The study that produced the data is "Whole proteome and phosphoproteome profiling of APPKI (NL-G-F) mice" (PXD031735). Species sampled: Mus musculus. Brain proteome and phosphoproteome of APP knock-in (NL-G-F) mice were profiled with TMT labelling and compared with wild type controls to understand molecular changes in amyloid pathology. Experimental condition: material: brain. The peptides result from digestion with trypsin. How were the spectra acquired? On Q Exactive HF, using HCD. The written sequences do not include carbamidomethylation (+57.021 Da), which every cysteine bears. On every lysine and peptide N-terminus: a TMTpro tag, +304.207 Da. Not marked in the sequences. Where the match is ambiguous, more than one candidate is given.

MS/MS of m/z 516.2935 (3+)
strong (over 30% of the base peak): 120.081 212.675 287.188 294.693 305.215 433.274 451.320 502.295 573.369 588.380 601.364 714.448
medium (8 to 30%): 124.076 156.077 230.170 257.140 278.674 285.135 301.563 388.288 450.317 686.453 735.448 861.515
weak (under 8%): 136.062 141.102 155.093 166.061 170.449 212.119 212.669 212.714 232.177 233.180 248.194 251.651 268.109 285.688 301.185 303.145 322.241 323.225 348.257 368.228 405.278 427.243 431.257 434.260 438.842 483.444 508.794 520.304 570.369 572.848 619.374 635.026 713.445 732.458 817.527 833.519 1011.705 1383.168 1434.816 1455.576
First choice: QS(ph)VIFHK (confidence 0.99)
Modifications: phosphorylation on S2; Chemical formula: C56[13C]14H114N13[15N]4O19P; Calculated mass: 1545.8566 Da; Mass error: +1.4 ppm; Bonds covered: 4 of 6; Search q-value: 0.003; Protein's organism: Mus musculus
Marked peaks: 451.320 (y(1)), 601.364 (b(3)-H3PO4), 120.081 (imm(F)), 714.448 (b(4)-H3PO4), 294.693 (y(2)^2+), 502.295 (b(2)-H3PO4), 588.380 (y(2)), 305.215 (cleaved tag), 433.274 (b(1)), 285.135 (internal FH), 735.448 (y(3)), 861.515 (b(5)-H3PO4), 257.140 (internal FH-CO), 368.228 (y(3)^2+), 570.369 (y(2)-H2O), 405.278 (a(1))